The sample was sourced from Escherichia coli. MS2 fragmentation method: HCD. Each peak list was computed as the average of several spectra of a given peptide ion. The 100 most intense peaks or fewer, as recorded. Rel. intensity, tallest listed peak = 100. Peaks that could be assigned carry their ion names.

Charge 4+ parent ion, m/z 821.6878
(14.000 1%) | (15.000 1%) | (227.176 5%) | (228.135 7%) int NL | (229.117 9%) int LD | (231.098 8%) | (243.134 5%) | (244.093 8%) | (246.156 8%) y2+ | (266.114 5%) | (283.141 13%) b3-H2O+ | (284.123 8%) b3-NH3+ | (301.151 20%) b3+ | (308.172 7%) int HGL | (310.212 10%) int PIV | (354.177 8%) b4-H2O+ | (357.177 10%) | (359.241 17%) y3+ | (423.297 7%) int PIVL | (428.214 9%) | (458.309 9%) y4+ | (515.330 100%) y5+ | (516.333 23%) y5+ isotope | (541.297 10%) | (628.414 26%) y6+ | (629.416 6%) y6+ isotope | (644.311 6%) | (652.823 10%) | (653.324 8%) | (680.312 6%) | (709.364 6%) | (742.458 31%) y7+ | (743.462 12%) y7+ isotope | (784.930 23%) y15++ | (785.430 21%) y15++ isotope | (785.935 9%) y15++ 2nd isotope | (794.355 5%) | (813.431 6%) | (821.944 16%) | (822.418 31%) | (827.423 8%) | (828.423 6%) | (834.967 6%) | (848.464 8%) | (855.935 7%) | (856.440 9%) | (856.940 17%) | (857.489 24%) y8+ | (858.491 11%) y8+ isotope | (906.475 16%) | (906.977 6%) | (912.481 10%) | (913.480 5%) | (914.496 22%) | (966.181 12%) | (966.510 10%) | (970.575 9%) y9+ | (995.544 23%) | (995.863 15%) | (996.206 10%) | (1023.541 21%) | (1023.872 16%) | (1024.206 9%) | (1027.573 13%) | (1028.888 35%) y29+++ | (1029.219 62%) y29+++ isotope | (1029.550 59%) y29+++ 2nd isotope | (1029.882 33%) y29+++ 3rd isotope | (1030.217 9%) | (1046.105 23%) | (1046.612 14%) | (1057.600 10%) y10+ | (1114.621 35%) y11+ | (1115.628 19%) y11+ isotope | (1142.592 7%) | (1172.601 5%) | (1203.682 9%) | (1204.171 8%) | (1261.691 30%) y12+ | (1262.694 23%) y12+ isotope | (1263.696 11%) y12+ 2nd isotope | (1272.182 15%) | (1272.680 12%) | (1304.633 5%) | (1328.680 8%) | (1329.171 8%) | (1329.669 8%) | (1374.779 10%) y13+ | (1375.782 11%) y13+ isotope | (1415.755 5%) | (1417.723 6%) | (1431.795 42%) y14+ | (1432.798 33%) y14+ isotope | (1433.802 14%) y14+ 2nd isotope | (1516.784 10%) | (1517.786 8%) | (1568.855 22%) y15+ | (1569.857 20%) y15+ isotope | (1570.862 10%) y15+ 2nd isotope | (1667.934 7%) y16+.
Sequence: AQTAQNQHNNSPIVLVHGLFGSLDNLGVLAR [0.80]; or [Propionamide]-QTAQNQHNNSPIVLVHGLFGSLDNLGVLAR [0.10]